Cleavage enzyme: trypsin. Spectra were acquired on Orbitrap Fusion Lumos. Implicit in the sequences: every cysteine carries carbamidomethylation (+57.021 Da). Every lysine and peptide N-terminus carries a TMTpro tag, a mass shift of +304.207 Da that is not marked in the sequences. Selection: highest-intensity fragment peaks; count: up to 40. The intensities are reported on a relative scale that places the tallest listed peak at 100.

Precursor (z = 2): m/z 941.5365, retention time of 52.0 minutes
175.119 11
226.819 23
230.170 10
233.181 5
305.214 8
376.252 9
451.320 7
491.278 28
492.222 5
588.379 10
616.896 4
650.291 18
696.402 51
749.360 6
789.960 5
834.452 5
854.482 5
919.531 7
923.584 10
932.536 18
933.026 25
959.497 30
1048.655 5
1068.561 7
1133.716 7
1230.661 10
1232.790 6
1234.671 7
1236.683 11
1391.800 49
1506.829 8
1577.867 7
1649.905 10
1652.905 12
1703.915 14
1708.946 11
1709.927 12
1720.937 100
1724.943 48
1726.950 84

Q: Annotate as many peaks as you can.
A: y1 +R 175.119; y4 +GME 492.222; y6 +GT 650.291; y7 +V 749.360; y9 +PL 959.497; y10 +K 1391.800; y10(2+) 696.402; y11 +D 1506.829; b1 +A 376.252; b2 +D 491.278; b3 +K 923.584; b5 +PL 1133.716; b6 +V 1232.790; b6(2+) 616.896; b10(2+) 789.960; b11(2+) +E 854.482; p-18(2+) 932.536; p-17(2+) 933.026; cleaved tag 305.214

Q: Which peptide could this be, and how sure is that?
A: ADKPLVGTGMER
Match confidence: very strong, 99%

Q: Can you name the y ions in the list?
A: y1, y4, y6, y7, y9, y10 and y11.

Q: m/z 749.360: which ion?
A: At m/z 749.360 the ion is y7, which denotes the last 7 residues (VGTGMER), charge 1+.

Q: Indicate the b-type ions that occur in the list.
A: b1, b2, b3, b5, b6, b10 and b11.